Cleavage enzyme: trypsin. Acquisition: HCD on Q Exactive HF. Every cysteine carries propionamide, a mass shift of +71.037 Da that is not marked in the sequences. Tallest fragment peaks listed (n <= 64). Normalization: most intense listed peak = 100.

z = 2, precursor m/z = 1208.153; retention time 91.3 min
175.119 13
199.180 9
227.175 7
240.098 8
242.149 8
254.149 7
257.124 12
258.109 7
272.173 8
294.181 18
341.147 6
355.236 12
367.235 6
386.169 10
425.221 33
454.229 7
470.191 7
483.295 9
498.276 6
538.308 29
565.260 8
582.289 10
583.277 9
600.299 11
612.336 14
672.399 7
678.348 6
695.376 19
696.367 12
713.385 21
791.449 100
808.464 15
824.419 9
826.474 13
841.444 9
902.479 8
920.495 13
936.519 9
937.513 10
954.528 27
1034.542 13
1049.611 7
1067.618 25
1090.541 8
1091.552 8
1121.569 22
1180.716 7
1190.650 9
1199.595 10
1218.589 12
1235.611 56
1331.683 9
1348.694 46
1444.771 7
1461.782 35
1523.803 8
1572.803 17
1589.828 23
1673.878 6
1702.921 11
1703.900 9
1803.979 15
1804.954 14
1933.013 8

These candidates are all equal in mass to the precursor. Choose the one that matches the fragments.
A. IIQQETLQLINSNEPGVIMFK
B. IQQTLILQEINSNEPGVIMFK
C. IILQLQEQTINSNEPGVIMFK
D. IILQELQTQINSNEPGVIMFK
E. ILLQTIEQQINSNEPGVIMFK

Candidate A. The counts of b and y ions that match are 23 for A, 12 for B, 12 for C, 12 for D and 12 for E.

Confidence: near certain, 99%
Fragment assignments:
791.449 → y7
1235.611 → y11
1348.694 → y12
1461.782 → y13
425.221 → y3
538.308 → y4
954.528 → b8
1067.618 → b9
1589.828 → y14
1121.569 → y10
713.385 → b6
695.376 → b6-H2O
294.181 → y2
1572.803 → y14-NH3
808.464 → b7-H2O
1803.979 → y16
612.336 → b5
1034.542 → y9
920.495 → y8
826.474 → b7
1218.589 → y11-NH3
355.236 → b3
257.124 → int. QQ
696.367 → b6-NH3
1702.921 → y15
937.513 → b8-NH3
386.169 → int. QQE
1703.900 → b15-H2O
483.295 → b4
936.519 → b8-H2O
199.180 → a2
1331.683 → y12-NH3
240.098 → int. QE-H2O
242.149 → int. IQ
1933.013 → y17
902.479 → y16^2
227.175 → b2
254.149 → int. PGV
258.109 → int. QE
1049.611 → b9-H2O
1444.771 → y13-NH3
367.235 → int. PGVI
498.276 → int. PGVIM
341.147 → int. NEP